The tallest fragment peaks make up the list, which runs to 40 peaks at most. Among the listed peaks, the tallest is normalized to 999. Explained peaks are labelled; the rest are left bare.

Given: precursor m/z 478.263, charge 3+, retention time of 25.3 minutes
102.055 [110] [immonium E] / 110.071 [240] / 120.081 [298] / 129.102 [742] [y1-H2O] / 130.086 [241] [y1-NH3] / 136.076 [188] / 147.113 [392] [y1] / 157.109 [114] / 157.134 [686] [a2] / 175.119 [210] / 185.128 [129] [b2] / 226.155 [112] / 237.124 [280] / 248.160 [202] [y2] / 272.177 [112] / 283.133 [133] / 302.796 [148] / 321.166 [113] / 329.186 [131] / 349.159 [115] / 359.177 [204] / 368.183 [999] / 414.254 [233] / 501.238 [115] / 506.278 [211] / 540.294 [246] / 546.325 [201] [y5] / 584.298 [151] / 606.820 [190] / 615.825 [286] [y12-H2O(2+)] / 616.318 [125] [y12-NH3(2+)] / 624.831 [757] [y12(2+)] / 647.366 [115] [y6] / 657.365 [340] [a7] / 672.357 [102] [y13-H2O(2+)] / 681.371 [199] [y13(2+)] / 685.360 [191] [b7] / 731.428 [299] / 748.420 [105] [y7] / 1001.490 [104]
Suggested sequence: ALSRAGETTGQLTK (prob. 99%)
Modifications: none; Formula: C59H105N19O22; Calculated monoisotopic mass: 1431.7682 Da; Matched intensity: 50%; Backbone bonds with an ion: 7 of 13; Neutral mass: 1431.767 Da; Residues whose order the peaks leave open: S3-E7, G10-L12

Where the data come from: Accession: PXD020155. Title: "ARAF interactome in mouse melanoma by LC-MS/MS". Species sampled: Mus musculus. Conditions of this sample: strain: NRAS-mutated mouse melanoma cells; material: cultured melanoma cells; medium: HAM F-12 with 10% fetal bovine serum; extract: anti-ARAF immunoprecipitation, on-bead tryptic digest. Proteolytic enzyme: trypsin. Setup: Q Exactive HF-X, HCD.